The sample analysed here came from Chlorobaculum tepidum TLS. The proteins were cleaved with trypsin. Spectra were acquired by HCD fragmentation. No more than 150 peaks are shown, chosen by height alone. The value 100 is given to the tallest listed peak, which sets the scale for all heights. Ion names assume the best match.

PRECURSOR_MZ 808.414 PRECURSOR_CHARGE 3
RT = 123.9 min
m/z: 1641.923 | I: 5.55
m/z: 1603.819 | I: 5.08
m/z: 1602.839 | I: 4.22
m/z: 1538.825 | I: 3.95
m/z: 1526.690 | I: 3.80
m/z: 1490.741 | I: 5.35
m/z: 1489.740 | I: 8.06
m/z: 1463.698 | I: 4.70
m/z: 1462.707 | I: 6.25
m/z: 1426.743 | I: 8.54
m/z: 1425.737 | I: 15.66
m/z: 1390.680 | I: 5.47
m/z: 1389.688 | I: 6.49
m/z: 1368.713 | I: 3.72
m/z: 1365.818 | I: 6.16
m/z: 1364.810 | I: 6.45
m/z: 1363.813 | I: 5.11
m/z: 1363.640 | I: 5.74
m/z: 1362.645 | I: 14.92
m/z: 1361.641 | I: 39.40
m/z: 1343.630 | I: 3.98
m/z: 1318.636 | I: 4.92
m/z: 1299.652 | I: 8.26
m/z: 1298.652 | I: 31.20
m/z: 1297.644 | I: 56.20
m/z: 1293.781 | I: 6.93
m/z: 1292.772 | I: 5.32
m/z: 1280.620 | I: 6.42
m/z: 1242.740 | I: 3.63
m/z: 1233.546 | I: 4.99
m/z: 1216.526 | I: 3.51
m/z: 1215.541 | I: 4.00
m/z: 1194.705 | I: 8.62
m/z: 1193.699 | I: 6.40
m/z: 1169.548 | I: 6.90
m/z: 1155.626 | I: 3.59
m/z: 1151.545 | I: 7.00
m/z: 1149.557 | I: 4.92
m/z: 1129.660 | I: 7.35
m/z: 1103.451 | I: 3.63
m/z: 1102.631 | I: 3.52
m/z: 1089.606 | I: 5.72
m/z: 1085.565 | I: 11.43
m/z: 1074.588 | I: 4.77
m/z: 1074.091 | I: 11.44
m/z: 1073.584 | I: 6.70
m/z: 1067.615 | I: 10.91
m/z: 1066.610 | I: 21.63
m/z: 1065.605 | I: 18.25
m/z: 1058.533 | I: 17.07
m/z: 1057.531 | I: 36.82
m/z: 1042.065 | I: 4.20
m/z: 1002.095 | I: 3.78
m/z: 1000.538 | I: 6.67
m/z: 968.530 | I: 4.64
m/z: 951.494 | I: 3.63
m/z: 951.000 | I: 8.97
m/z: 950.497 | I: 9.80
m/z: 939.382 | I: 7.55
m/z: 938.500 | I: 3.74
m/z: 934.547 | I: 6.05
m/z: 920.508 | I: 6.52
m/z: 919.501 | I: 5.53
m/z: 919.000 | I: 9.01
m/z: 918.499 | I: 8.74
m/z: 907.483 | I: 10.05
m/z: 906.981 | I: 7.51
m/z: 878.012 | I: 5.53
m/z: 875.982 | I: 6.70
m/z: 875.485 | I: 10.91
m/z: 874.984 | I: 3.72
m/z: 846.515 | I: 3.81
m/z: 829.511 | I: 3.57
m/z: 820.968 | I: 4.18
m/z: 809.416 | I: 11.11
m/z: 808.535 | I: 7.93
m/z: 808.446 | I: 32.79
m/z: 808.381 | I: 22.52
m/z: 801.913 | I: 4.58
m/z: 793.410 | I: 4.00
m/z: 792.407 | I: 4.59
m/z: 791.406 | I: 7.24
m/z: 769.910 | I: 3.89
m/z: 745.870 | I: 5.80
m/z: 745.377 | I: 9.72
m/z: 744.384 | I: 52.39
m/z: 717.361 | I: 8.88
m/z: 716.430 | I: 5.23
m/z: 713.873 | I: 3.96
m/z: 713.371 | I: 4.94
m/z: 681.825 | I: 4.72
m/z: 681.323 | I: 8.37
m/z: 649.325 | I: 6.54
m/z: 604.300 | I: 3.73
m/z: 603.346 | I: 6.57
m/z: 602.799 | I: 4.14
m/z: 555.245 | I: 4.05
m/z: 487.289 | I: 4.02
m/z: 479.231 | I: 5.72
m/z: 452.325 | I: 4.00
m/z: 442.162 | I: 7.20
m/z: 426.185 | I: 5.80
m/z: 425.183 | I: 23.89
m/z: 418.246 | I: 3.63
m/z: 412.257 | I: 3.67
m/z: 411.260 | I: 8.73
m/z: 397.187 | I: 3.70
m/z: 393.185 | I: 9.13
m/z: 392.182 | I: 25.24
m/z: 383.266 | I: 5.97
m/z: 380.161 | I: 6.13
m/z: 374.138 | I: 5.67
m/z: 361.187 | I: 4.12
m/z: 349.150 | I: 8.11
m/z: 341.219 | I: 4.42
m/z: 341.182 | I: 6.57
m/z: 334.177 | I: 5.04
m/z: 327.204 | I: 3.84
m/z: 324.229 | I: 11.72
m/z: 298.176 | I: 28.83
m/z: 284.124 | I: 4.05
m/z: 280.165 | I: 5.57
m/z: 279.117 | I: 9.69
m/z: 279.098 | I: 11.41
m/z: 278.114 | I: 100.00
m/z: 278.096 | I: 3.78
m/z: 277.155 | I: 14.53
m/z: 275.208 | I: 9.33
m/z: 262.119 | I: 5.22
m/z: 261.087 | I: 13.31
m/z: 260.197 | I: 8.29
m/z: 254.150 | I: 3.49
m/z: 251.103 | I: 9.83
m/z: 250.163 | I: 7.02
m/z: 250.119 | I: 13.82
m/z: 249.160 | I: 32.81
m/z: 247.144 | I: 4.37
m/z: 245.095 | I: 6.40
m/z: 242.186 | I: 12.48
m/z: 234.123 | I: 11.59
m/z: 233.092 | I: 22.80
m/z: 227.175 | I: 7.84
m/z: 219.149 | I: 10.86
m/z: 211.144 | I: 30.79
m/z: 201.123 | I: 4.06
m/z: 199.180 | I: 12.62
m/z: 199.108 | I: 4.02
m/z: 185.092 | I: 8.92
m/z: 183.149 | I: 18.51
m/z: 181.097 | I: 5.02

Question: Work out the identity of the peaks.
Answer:
* 242.186 = y2-H2O
* 250.119 = a2
* 260.197 = y2
* 261.087 = b2-NH3
* 278.114 = b2
* 279.117 = b2 13C
* 280.165 = internal-SPI-H2O
* 298.176 = internal-SPI
* 324.229 = internal-PII
* 334.177 = internal-FVS
* 341.182 = internal-KPD
* 361.187 = internal-NFV
* 397.187 = a3
* 411.260 = internal-SPII
* 425.183 = b3
* 426.185 = b3 13C
* 452.325 = internal-PIIK
* 649.325 = y11-CH4SO++
* 681.323 = y11++
* 681.825 = y11++ 13C
* 713.371 = y12-CH4SO++
* 713.873 = y12-CH4SO++ 13C
* 745.377 = y12++
* 769.910 = y13-CH4SO++
* 801.913 = y13++
* 874.984 = y15-CH4SO++
* 906.981 = y15++
* 907.483 = y15++ 13C
* 918.499 = y16-CH4SO++
* 919.000 = y16-CH4SO++ 13C
* 919.501 = y16-CH4SO++ 13C2
* 950.497 = y16++
* 951.000 = y16++ 13C
* 951.494 = y16++ 13C2
* 1085.565 = y9-CH4SO
* 1149.557 = y9
* 1297.644 = y11-CH4SO
* 1298.652 = y11-CH4SO 13C
* 1299.652 = y11-CH4SO 13C2
* 1343.630 = y11-H2O
* 1361.641 = y11
* 1362.645 = y11 13C
* 1363.640 = y11 13C2
* 1425.737 = y12-CH4SO
* 1426.743 = y12-CH4SO 13C
* 1489.740 = y12
* 1490.741 = y12 13C
* 1538.825 = y13-CH4SO

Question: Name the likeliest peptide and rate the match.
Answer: YNFVSPIIKPDNM[Oxidation]EREDVLK (99%)
Looks chimeric with: M[Oxidation]PEINSVIIAGNLTK (2+), giving b2 245.095, b3 374.138, y6 603.346, y7 716.430, y8 829.511, y11 1129.660, y12 1242.740, b13 1368.713